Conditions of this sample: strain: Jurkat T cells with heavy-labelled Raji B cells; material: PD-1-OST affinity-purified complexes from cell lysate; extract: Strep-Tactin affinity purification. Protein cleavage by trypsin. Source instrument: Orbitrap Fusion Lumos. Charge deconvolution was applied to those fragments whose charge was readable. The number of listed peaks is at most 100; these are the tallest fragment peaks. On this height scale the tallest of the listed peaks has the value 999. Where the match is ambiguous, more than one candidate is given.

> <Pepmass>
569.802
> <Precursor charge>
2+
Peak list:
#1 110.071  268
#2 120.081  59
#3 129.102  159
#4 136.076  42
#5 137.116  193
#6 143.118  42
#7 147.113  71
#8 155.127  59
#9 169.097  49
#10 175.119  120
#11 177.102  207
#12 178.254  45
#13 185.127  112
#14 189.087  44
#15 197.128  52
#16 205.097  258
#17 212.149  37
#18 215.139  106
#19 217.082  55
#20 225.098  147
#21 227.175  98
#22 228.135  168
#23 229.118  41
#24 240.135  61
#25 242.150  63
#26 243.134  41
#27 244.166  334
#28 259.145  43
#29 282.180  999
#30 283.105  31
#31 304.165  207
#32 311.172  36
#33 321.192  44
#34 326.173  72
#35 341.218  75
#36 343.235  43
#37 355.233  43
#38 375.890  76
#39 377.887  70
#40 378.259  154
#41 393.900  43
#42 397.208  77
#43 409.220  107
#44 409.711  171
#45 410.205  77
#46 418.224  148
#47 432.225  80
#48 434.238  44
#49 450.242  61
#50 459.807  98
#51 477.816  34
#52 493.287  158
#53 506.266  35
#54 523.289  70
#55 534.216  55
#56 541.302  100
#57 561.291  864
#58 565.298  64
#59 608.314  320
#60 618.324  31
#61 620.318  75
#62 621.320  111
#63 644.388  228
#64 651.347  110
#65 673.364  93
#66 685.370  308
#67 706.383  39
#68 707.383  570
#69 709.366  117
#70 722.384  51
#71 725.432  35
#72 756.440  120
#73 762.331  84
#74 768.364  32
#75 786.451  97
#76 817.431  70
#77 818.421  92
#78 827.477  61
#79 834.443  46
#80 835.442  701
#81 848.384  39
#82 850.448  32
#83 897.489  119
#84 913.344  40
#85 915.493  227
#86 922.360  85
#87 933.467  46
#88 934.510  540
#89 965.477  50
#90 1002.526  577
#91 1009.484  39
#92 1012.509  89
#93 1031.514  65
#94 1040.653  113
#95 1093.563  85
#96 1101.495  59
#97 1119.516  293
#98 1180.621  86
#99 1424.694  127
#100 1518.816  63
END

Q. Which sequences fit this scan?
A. GFVQVDDGR[+10.0083]K[+8.0142]
Reliability: firm, 99%

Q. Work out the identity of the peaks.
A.
120.08,Imm-F
137.12,y1-18
155.13,y1
177.10,a2
205.10,b2
304.17,b3
378.26,y3
409.22,y7-18(2+)
409.71,y7-17(2+)
418.22,y7(2+)
432.23,b4
493.29,y4
561.29,precursor-17(2+)
608.31,y5
707.38,y6
817.43,y7-18
818.42,y7-17
835.44,y7
934.51,y8

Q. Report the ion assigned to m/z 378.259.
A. The ion y3 accounts for m/z 378.259: the last 3 residues (GRK), charge 1+.

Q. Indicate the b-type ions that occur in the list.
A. b2, b3 and b4.

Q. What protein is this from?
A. Arginine--tRNA ligase, cytoplasmic (RARS1, P54136), residues 353 to 362.